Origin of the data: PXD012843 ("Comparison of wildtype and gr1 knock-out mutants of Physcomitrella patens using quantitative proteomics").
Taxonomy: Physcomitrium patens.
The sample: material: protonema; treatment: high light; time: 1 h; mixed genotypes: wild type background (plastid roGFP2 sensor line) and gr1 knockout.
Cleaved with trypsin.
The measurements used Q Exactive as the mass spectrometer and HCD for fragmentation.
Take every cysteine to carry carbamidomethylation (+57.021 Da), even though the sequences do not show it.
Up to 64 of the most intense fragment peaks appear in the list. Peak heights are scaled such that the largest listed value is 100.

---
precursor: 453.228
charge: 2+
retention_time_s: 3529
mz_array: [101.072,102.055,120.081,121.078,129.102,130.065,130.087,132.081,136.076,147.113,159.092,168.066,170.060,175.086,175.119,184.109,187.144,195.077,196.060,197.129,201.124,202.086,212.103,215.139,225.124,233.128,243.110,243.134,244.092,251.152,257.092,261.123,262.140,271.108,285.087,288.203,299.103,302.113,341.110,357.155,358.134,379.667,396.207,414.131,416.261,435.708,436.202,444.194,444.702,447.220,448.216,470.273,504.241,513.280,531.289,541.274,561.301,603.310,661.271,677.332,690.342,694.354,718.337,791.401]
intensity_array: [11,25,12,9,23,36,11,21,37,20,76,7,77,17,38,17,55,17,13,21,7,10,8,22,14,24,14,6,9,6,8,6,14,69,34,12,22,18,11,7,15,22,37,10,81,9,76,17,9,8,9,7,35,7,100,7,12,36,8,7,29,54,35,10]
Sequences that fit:
1. NPYDGAIR, probability 99%
Explained intensity: 29%
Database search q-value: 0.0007
Source protein: BAHD family acyltransferase, clade V (LOC112293457, A9RLD4)
Protein positions: 391-398
Taxon: Physcomitrium patens
Neutral mass: 904.441 Da
Order taken from the database: G5-A6
Matched peaks: 136.076 is immonium Y; 175.119 is y1; 184.109 is a2; 195.077 is b2-NH3; 212.103 is b2; 244.092 is int DGA; 288.203 is y2; 357.155 is b3-H2O; 396.207 is y7 2+; 416.261 is y4; 513.280 is y5-H2O; 531.289 is y5; 677.332 is y6-NH3; 694.354 is y6; 791.401 is y7